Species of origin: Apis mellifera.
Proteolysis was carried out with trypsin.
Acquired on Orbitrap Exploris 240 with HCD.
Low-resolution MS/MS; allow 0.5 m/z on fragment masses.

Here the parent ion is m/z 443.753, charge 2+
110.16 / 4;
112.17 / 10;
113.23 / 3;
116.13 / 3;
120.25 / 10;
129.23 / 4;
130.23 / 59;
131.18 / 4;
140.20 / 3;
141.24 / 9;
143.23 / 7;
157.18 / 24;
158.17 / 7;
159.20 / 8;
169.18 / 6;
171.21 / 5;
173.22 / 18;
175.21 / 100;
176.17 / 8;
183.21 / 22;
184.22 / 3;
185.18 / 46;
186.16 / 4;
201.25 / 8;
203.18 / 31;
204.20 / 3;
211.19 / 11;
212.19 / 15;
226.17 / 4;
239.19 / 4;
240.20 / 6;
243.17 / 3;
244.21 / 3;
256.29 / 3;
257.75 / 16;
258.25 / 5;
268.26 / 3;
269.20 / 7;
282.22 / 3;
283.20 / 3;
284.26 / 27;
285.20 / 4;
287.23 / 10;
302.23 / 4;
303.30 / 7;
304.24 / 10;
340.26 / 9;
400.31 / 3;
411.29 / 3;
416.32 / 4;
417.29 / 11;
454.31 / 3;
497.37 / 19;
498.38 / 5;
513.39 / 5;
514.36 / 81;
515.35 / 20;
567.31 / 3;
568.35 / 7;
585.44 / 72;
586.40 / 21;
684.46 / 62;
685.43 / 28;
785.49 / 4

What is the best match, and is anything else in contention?
TTVAPIER
Estimated confidence: confident
Also possible: n/a

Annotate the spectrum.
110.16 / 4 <?>;
112.17 / 10 <?>;
113.23 / 3 <?>;
116.13 / 3 <?>;
120.25 / 10 <?>;
129.23 / 4 <?>;
130.23 / 59 <?>;
131.18 / 4 <?>;
140.20 / 3 <?>;
141.24 / 9 <?>;
143.23 / 7 <?>;
157.18 / 24 <y1-H2O>;
158.17 / 7 <?>;
159.20 / 8 <?>;
169.18 / 6 <?>;
171.21 / 5 <?>;
173.22 / 18 <?>;
175.21 / 100 <y1 or a2>;
176.17 / 8 <?>;
183.21 / 22 <?>;
184.22 / 3 <?>;
185.18 / 46 <b2-H2O>;
186.16 / 4 <?>;
201.25 / 8 <?>;
203.18 / 31 <b2>;
204.20 / 3 <?>;
211.19 / 11 <?>;
212.19 / 15 <?>;
226.17 / 4 <?>;
239.19 / 4 <?>;
240.20 / 6 <?>;
243.17 / 3 <?>;
244.21 / 3 <?>;
256.29 / 3 <?>;
257.75 / 16 <y4^2>;
258.25 / 5 <?>;
268.26 / 3 <?>;
269.20 / 7 <?>;
282.22 / 3 <?>;
283.20 / 3 <?>;
284.26 / 27 <b3-H2O>;
285.20 / 4 <?>;
287.23 / 10 <y2-NH3>;
302.23 / 4 <b3>;
303.30 / 7 <?>;
304.24 / 10 <y2>;
340.26 / 9 <?>;
400.31 / 3 <y3-NH3>;
411.29 / 3 <?>;
416.32 / 4 <?>;
417.29 / 11 <y3>;
454.31 / 3 <?>;
497.37 / 19 <y4-NH3>;
498.38 / 5 <y4-NH3 M+1>;
513.39 / 5 <?>;
514.36 / 81 <y4>;
515.35 / 20 <y4 M+1>;
567.31 / 3 <y5-H2O>;
568.35 / 7 <y5-NH3>;
585.44 / 72 <y5>;
586.40 / 21 <y5 M+1>;
684.46 / 62 <y6>;
685.43 / 28 <y6 M+1>;
785.49 / 4 <y7>

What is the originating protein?
ADP/ATP translocase (Ant, Q6VQ13), residues 26 to 33.

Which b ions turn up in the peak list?
b2 and b3.

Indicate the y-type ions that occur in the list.
y2, y3, y4, y5, y6 and y7.

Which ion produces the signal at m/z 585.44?
For m/z 585.44, the assignment is y5: the last 5 residues (APIER), charge 1+.